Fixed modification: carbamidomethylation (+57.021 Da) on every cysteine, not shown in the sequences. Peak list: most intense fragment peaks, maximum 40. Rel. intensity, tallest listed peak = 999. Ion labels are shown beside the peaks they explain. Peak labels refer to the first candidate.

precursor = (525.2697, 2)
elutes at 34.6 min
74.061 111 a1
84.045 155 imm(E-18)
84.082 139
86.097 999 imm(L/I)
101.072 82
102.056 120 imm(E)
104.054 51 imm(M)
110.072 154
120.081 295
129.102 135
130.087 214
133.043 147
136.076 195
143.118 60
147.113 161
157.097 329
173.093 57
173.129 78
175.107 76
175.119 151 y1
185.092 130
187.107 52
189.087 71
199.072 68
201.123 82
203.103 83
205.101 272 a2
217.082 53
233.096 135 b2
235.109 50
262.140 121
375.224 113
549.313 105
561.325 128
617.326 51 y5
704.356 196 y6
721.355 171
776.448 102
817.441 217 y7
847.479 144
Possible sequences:
1) TMLSEELAR - secure, 99%
Modifications: none
Chemical formula: C43H76N12O16S
Calculated mass: 1048.5223 Da
Intensity explained: 41%
Cleavages seen: 4 of 8
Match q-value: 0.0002
Observed mass: 1048.525 Da
Order taken from the database: T1-M2, E5-A8

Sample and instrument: Digested with trypsin. Fragmentation: HCD.